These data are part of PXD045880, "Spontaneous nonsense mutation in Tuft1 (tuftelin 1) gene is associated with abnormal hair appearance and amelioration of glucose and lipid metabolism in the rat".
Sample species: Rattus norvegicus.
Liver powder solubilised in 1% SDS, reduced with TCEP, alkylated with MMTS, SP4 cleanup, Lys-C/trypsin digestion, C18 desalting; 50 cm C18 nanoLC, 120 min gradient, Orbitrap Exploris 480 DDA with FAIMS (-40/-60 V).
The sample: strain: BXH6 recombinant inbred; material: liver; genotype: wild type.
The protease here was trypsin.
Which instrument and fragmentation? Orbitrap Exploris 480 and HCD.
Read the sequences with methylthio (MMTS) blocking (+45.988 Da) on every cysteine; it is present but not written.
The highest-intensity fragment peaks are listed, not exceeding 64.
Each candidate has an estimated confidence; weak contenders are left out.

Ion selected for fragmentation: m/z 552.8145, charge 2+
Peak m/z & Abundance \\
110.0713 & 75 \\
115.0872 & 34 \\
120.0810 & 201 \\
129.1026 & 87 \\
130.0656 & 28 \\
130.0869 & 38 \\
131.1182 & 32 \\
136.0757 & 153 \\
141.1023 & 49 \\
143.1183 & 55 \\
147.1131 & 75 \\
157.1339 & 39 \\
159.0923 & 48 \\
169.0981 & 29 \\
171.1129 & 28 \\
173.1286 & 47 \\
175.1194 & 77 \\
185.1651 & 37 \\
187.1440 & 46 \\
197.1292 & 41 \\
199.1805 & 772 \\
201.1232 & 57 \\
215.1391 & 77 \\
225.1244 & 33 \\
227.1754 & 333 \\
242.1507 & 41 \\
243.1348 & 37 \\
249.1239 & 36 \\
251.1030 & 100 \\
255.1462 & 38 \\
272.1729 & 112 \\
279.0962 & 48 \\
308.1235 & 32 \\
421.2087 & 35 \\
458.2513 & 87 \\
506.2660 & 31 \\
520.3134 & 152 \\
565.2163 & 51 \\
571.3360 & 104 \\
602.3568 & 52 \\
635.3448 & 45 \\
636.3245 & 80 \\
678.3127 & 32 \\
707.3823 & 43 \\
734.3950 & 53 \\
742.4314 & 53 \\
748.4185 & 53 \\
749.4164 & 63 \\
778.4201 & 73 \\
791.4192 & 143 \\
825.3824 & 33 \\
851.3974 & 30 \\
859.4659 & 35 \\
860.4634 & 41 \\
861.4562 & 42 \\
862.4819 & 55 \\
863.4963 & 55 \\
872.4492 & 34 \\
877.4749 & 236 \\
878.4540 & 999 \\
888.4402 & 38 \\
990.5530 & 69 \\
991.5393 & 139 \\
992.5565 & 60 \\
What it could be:
- LLSGYLWPR | 99%
Theoretical neutral mass: 1103.6128 Da
Precursor error: +1.5 ppm
Intensity explained: 54%
Bond coverage: 8 of 8
From protein: ATP-binding cassette sub-family B member 6 (Abcb6, O70595)
Observed mass: 1103.614 Da
Order not shown by the fragments: none
What each peak is: immonium Y 136.08, immonium W 159.09, internal LS-28 173.13, y1 175.12, a2 199.18, internal LS 201.12, b2 227.18, y2-17 255.15, y2 272.17, internal SGY 308.12, internal LSGY 421.21, y3 458.25, y4 571.34, y5 734.40, y6 791.42, y7 878.45, y8 991.54